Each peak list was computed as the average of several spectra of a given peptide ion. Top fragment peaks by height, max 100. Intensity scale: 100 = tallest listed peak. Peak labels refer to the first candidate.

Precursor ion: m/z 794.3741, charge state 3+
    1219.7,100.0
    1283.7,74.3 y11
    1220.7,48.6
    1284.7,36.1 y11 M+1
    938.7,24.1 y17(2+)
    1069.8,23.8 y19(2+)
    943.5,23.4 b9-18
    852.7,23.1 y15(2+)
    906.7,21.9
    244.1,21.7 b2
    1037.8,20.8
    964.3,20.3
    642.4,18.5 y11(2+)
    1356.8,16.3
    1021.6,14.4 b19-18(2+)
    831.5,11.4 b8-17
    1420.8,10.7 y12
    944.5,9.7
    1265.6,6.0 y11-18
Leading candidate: QDFDATIGIHPTSAEEFVTM(ox)R - good
PTMs: oxidation on M20 | Chemical formula: C103H157N27O36S | Bond coverage: 5 of 20 | Stretches of unproven order: Q1-D2, F3-D4, A5-T6, I7-I9, P11-R21

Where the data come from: The sample under study is from Zea mays. Spectra were acquired by HCD fragmentation. MS2 resolution: low (0.5 m/z tolerance).